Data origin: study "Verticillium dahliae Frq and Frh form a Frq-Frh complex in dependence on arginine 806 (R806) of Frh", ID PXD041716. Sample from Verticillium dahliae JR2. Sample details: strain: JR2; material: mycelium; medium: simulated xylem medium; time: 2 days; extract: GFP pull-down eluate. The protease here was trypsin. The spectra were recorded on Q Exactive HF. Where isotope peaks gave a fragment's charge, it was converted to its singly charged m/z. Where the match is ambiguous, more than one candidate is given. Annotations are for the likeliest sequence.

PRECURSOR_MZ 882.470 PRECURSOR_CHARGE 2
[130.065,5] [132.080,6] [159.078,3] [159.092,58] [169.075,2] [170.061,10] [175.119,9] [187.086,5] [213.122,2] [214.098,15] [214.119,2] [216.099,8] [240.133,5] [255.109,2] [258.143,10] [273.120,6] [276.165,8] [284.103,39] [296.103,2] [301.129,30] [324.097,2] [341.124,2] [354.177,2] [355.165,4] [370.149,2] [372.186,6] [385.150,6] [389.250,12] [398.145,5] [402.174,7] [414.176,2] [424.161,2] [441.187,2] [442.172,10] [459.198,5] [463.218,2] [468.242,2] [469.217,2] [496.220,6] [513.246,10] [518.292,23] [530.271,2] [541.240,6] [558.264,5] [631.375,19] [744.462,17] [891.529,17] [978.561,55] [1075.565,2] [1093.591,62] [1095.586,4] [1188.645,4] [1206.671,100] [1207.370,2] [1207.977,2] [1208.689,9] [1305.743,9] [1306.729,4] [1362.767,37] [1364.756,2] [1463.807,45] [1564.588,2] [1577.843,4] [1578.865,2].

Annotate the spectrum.
ion	m/z
W immonium	159.092
y1	175.119
internal-NT	216.099
internal-TGV-H2O	240.133
internal-NTG-H2O	255.109
internal-TGV	258.143
internal-NTG	273.120
y2	276.165
b2-NH3	284.103
b2	301.129
internal-NTGV	372.186
b3-NH3	385.150
y3	389.250
b3	402.174
b4-H2O	441.187
b4-NH3	442.172
b4	459.198
internal-LDSF	463.218
y4	518.292
a5	530.271
b5-NH3	541.240
b5	558.264
y5	631.375
y6	744.462
y7	891.529
y8	978.561
y9-H2O	1075.565
y9	1093.591
y10-H2O	1188.645
y10	1206.671
y11	1305.743
y12	1362.767
y13	1463.807
y14	1577.843

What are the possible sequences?
WNTGVLDSFLIEITR (very high, 99%)

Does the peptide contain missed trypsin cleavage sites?
None.

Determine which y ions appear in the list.
y1, y2, y3, y4, y5, y6, y7, y8, y9, y10, y11, y12, y13 and y14.

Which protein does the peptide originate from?
6-phosphogluconate dehydrogenase, decarboxylating (VDGE_04413, A0A444S3I9), residues 252 to 266 (not unique: other genes encoding it, 1).

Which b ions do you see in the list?
b2, b3, b4 and b5.